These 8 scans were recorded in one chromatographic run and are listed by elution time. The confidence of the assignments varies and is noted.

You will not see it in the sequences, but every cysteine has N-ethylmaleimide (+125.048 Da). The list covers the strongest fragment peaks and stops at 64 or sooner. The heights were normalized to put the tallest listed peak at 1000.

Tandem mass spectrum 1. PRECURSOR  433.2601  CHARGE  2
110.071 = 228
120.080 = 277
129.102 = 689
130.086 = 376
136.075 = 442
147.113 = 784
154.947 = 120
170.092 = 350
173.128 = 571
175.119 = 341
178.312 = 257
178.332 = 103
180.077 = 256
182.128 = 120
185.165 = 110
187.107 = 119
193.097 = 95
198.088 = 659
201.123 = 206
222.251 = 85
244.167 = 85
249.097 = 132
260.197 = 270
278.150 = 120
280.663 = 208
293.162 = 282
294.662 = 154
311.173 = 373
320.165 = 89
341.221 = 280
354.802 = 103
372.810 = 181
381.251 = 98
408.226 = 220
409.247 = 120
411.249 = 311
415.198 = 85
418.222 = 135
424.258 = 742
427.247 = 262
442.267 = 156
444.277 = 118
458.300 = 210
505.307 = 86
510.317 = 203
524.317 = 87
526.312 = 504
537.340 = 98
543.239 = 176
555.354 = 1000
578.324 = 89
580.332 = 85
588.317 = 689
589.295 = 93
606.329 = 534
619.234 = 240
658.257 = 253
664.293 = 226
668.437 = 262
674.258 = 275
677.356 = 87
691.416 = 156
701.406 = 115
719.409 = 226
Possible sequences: {"QS(-h2o)LPPTLK": "90%"}
Molecular formula: C40H68N10O11
Bonds covered: 5 of 7
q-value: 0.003
Precursor neutral mass: 864.506 Da
Annotation:
147.113	y1 +K
260.197	y2 +L
458.300	y4 +PT
555.354	y5 +P
668.437	y6 +L
198.088	b2 +QS(-h2o)
311.173	b3 +L
408.226	b4 +P
606.329	b6 +PT
719.409	b7 +L
129.102	y1-18
130.086	y1-17
537.340	y5-18
180.077	b2-18
293.162	b3-18
588.317	b6-18
589.295	b6-17
701.406	b7-18
170.092	a2
691.416	a7
424.258	prec-18^2
409.247	internal-LPPT

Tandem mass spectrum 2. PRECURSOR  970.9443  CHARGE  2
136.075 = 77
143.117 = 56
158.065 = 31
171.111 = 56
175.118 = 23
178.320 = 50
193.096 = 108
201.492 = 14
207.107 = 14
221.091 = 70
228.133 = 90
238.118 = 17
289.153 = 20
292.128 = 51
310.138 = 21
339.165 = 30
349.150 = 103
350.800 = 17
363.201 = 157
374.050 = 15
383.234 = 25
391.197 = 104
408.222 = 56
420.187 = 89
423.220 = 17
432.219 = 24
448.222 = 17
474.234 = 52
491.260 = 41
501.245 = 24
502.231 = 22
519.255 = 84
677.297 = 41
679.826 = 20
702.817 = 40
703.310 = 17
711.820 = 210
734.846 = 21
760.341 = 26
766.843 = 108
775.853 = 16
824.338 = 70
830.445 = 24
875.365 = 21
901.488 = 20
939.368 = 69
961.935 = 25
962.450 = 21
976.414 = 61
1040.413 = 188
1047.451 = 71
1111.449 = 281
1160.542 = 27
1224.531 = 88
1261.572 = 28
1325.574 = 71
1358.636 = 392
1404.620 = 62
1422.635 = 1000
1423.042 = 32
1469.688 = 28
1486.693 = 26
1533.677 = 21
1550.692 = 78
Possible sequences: {"AVGYQPTLATDM(ox)GGMQER": "95%"}
Molecular formula: C80H129N23O29S2
Bonds covered: 13 of 17
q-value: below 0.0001
Precursor neutral mass: 1939.874 Da
Annotation:
175.118	y1 +R
432.219	y3 +QE
677.297	y6 +GGM
824.338	y7 +M(ox)
939.368	y8 +D
1040.413	y9 +T
1111.449	y10 +A
1224.531	y11 +L
1325.574	y12 +T
1422.635	y13 +P
711.820	y13^2
1550.692	y14 +Q
775.853	y14^2
171.111	b2 +AV
228.133	b3 +G
391.197	b4 +Y
519.255	b5 +Q
830.445	b8 +PTL
760.341	y7-64
875.365	y8-64
976.414	y9-64
1047.451	y10-64
1160.542	y11-64
1358.636	y13-64
1404.620	y13-18
702.817	y13-18^2
703.310	y13-17^2
1486.693	y14-64
1533.677	y14-17
766.843	y14-18^2
501.245	b5-18
502.231	b5-17
143.117	a2
363.201	a4
491.260	a5
961.935	prec-18^2
193.096	internal-GY-28
221.091	internal-GY
292.128	internal-YQ
349.150	internal-GYQ
136.075	imm. Y

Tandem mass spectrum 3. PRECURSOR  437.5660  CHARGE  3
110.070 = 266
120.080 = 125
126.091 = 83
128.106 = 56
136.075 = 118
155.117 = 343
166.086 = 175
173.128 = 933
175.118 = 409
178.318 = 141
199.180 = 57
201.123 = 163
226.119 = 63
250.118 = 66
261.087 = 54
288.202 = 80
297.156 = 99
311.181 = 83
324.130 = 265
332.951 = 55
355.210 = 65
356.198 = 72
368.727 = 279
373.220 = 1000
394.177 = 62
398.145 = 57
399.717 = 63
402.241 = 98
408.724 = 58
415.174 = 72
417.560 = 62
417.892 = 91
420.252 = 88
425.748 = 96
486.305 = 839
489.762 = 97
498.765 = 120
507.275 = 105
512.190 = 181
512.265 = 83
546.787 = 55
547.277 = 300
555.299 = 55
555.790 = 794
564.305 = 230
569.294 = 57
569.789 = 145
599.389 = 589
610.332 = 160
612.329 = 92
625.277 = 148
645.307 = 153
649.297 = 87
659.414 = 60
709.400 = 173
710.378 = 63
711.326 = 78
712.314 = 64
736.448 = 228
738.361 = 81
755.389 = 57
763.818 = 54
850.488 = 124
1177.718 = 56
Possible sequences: {"SIN(-nh3)YNHLLPTR": "65%"}
Precursor neutral mass: 1309.676 Da
Annotation:
175.118	y1 +R
373.220	y3 +PT
486.305	y4 +L
599.389	y5 +L
736.448	y6 +H
368.727	y6^2
850.488	y7 +N
425.748	y7^2
507.275	y8^2 +Y
555.790	y9^2 +N(-nh3)
612.329	y10^2 +I
201.123	b2 +SI
712.314	b6
355.210	y3-18
356.198	y3-17
498.765	y8-17^2
546.787	y9-18^2
547.277	y9-17^2
173.128	a2
261.087	internal-N(-nh3)Y
415.174	internal-YNH
512.190	internal-N(-nh3)YNH
110.070	imm. H
136.075	imm. Y

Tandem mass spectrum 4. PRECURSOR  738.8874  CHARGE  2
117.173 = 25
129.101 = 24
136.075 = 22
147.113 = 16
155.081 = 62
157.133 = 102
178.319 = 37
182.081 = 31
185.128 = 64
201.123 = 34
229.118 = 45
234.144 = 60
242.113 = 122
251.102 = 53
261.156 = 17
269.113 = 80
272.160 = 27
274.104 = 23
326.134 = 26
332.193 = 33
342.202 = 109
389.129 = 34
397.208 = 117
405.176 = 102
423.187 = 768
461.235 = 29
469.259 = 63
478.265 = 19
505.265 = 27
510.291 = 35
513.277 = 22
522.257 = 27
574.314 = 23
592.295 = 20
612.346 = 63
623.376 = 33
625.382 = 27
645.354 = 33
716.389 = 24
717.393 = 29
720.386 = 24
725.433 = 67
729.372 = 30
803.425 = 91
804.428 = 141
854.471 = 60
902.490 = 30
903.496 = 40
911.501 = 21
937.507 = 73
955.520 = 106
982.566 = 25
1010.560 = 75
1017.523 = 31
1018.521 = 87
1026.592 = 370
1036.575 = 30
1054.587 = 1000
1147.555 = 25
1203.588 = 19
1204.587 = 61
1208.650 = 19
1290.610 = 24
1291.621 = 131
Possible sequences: {"RENIVIETVPGSY": "99%"}
Molecular formula: C65H105N17O22
Bonds covered: 9 of 12
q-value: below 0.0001
Precursor neutral mass: 1475.760 Da
Annotation:
182.081	y1 +Y
269.113	y2 +S
326.134	y3 +G
423.187	y4 +P
522.257	y5 +V
513.277	b4
612.346	b5 +V
725.433	b6 +I
854.471	b7 +E
955.520	b8 +T
478.265	b8^2
1054.587	b9 +V
251.102	y2-18
405.176	y4-18
937.507	b8-18
469.259	b8-18^2
1036.575	b9-18
1026.592	a9
155.081	internal-PG
201.123	internal-TV
242.113	internal-PGS
342.202	internal-VIE
136.075	imm. Y

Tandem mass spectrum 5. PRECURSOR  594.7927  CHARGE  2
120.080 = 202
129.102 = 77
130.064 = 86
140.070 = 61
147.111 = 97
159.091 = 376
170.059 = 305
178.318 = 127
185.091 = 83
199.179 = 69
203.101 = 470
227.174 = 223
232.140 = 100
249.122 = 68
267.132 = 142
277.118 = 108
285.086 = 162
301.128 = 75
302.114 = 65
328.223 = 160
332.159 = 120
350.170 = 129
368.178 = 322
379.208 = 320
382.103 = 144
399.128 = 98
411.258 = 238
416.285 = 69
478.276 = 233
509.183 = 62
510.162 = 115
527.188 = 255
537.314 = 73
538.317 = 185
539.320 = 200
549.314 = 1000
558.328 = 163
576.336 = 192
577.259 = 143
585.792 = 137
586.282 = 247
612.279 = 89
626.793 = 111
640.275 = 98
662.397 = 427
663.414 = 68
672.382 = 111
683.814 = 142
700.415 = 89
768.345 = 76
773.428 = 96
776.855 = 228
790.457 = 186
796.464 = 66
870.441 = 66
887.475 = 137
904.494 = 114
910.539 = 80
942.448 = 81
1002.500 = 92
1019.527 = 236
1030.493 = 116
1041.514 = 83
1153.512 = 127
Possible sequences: no confident match
Precursor neutral mass: 1187.571 Da

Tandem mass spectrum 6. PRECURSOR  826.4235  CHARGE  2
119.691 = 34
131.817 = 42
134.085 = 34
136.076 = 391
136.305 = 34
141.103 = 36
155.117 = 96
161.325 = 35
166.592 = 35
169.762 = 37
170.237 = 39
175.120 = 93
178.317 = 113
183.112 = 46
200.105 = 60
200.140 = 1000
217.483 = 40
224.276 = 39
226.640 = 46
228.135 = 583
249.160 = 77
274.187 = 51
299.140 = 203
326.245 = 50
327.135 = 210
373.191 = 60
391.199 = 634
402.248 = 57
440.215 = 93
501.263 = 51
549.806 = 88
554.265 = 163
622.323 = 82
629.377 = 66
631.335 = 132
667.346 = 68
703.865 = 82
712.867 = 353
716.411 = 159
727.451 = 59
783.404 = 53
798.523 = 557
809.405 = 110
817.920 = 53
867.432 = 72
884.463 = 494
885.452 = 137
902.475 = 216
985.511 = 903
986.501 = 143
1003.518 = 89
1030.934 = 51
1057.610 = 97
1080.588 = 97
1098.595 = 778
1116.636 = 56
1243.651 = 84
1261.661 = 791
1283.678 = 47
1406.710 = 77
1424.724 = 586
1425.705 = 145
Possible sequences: {"NIYYLTGE(-h2o)SLNQVR": "65%", "NIYYLT(-h2o)GESLNQVR": "25%"}
The peaks do not settle the modification site.
Precursor neutral mass: 1650.832 Da
Annotation (top candidate):
175.120	y1 +R
274.187	y2 +V
402.248	y3 +Q
629.377	y5 +LN
716.411	y6 +S
884.463	y8 +GE(-h2o)
985.511	y9 +T
1098.595	y10 +L
549.806	y10^2
1261.661	y11 +Y
631.335	y11^2
1424.724	y12 +Y
712.867	y12^2
228.135	b2 +NI
391.199	b3 +Y
554.265	b4 +Y
667.346	b5 +L
867.432	y8-17
1080.588	y10-18
1243.651	y11-18
622.323	y11-18^2
1406.710	y12-18
703.865	y12-18^2
373.191	b3-18
200.140	a2
817.920	prec-17^2
299.140	internal-YY-28
327.135	internal-YY
136.076	imm. Y

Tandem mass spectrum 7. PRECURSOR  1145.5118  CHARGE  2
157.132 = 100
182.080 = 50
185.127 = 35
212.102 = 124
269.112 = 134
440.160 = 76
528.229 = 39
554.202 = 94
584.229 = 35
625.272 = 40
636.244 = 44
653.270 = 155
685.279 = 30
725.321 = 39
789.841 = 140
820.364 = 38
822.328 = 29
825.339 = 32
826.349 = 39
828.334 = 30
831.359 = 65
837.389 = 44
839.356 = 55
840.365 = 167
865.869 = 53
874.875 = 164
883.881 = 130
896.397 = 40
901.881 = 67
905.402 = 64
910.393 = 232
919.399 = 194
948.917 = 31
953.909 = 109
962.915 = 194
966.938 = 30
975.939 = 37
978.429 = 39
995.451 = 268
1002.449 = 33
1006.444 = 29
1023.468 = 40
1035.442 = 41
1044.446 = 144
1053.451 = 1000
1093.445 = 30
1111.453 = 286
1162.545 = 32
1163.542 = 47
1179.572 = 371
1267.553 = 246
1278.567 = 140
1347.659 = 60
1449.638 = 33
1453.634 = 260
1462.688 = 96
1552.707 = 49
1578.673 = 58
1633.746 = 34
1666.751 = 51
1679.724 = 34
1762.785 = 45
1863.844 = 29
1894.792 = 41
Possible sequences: {"ALPNCNVWRPADGNETSASY": "99%"}
Molecular formula: C98H144N28O34S
Bonds covered: 15 of 19
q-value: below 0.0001
Precursor neutral mass: 2289.009 Da
Annotation:
182.080	y1 +Y
269.112	y2 +S
528.229	y5 +TSA
828.334	y8 +GNE
1111.453	y11 +PAD
1267.553	y12 +R
1453.634	y13 +W
1552.707	y14 +V
1666.751	y15 +N
1894.792	y16 +C
1053.451	y18^2 +PN
185.127	b2 +AL
837.389	b7
1023.468	b8 +W
1179.572	b9 +R
1347.659	b11 +PA
1462.688	b12 +D
1633.746	b14 +GN
1762.785	b15 +E
1863.844	b16 +T
975.939	b17^2 +S
1093.445	y11-18
625.272	y12-18^2
1044.446	y18-18^2
820.364	b7-17
1006.444	b8-17
1162.545	b9-17
966.938	b17-18^2
1002.449	b18-18^2
157.132	a2
212.102	internal-PN
440.160	internal-PNC
554.202	internal-PNCN
584.229	internal-PADGNE
653.270	internal-PNCNV

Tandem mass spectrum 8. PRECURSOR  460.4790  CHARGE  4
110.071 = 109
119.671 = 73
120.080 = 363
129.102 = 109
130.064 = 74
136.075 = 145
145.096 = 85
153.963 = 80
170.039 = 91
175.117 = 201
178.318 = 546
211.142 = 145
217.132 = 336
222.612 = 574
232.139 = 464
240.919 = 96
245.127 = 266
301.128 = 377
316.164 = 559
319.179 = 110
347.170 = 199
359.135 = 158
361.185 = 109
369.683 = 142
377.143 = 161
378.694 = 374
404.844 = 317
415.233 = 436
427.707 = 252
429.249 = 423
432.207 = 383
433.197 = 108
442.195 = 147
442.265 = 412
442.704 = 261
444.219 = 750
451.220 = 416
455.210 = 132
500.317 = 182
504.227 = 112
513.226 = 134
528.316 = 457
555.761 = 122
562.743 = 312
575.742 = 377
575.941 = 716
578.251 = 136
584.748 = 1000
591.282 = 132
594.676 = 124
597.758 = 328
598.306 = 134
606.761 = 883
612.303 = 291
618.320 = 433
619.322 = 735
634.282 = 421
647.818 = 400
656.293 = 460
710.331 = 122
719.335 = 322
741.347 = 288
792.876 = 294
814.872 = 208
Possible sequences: {"IPFAVVGSDTVVATPDGR with a calcium ion in place of two protons (+37.947 Da); the site is not settled": "90%"}
Precursor neutral mass: 1837.887 Da
Annotation:
175.117	y1 +R
232.139	y2 +G
347.170	y3 +D
444.219	y4 +P
222.612	y4^2
578.251	y11^2
606.761	y12^2 +G
656.293	y13^2 +V
741.347	y15^2 +AV
814.872	y16^2 +F
432.207	y17^4 +P
211.142	b2 +IP
429.249	b4 +FA
528.316	b5 +V
597.758	y12-18^2
500.317	a5
316.164	internal-PFA
415.233	internal-PFAV
120.080	imm. F

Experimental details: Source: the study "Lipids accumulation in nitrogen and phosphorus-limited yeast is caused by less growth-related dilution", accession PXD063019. Species in the dataset: Yarrowia lipolytica and Rhodotorula toruloides. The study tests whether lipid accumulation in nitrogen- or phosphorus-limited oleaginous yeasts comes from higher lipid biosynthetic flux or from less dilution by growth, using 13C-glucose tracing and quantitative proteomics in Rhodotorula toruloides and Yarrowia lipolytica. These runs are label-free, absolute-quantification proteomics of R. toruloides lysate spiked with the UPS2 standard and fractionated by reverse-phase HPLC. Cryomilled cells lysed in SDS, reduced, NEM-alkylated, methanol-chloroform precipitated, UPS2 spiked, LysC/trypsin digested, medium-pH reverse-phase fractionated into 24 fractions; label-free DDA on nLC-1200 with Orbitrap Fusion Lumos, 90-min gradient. Experimental condition: strain: IFO0880; material: cells; method: label-free data-dependent acquisition, Orbitrap Fusion Lumos. Digested with trypsin. Fragmentation mode: HCD.